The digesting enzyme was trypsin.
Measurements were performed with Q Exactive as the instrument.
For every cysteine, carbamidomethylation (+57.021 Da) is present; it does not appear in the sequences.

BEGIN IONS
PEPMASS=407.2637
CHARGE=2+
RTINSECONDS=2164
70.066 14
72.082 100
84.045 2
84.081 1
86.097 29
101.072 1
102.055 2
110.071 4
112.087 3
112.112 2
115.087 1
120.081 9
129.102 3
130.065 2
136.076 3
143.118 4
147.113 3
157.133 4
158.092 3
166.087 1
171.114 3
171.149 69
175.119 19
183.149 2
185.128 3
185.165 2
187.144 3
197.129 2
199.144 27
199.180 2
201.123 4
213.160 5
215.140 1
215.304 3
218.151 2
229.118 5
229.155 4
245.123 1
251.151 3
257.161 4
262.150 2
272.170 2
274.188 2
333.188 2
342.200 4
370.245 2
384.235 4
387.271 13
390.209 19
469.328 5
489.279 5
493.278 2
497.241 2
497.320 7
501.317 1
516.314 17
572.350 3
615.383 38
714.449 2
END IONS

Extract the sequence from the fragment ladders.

Precursor m/z = 407.2637, charge = 2+, neutral mass = 812.513 Da.

The y ladder begins at 19.018 (water plus a proton) and is read from the C-terminus:
y1 175.119: +156.101 = R
y2 274.188: +99.069 = V
y3 387.271: +113.083 = L/I
y4 516.314: +129.043 = E
y5 615.383: +99.069 = V
y6 714.449: +99.066 = V
Remainder from the last y ion to MH+: 99.07 = V

The matched peptide reads VVVELVR and has a calculated mass of 812.512 Da. The ladders do not distinguish L from I.

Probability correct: 99%
Peak labels: y1 175.12, y2 274.19, y3 387.27, y4 516.31, y5 615.38, y6 714.45, b2 199.14, y1-NH3 158.09, y2-NH3 257.16, y3-NH3 370.25, a2 171.15, internal-LV-CO 185.17, internal-VE-CO 201.12, internal-LV 213.16, internal-VE 229.12, internal-VEL 342.20, V immonium 72.08, E-H2O immonium 84.05, L/I immonium 86.10, E immonium 102.06, R-NH3 immonium 112.09